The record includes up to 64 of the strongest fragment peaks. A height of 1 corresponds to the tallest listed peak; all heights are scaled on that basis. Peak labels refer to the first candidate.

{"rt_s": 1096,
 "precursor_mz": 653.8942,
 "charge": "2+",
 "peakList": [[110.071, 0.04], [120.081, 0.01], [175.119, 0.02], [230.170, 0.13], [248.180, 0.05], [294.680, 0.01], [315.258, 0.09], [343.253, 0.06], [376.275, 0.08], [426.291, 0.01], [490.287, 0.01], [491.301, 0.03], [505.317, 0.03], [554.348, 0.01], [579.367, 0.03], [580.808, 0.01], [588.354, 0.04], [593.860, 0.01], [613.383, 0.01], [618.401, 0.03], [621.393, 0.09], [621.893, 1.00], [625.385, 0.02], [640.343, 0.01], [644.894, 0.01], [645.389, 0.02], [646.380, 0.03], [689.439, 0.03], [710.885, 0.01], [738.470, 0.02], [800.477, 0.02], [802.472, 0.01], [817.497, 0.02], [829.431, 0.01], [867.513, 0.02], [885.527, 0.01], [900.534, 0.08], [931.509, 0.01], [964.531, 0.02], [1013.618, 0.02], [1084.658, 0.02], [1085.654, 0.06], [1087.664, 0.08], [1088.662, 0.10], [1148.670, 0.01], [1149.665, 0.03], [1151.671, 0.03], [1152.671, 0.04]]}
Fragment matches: 376.275 (y1), 505.317 (y2), 618.401 (y3), 689.439 (y4), 817.497 (y5), 964.531 (y6), 343.253 (b1), 490.287 (b2), 802.472 (b5), 931.509 (b6), 900.534 (y6-CH4SO), 426.291 (b2-CH4SO), 554.348 (b3-CH4SO), 625.385 (b4-CH4SO), 738.470 (b5-CH4SO), 867.513 (b6-CH4SO), 315.258 (a1), 621.893 (p-CH4SO++), 230.170 (whole tag)
Proposed sequence: (tmt)-IM(ox)QALEK(tmt)
Confidence: secure, 98%
Modified residues: a TMT 6/10/11-plex tag on the N-terminus, oxidation on M2 and a TMT 6/10/11-plex tag on K7
Molecular formula: C52[13C]8H105N11[15N]2O16S
Theoretical neutral mass: 1305.7732 Da
From protein: 40S ribosomal protein S19-like protein (CTHT_0071200, G0SFK8)
Species: Chaetomium thermophilum
Observed mass: 1305.774 Da
Order taken from the database: none

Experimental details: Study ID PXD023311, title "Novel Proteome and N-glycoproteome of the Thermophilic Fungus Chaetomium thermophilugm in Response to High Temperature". Sampled organism(s): Thermochaetoides thermophila. Recorded for this sample: strain: CGMCC 3.17990; material: mycelium; medium: CCM medium; time: 3 days growth; temperature: 30, 50 and 55 °C mixed in one TMT set; fraction: 8. Protease used: trypsin. Run on Q Exactive Plus, fragmented with HCD.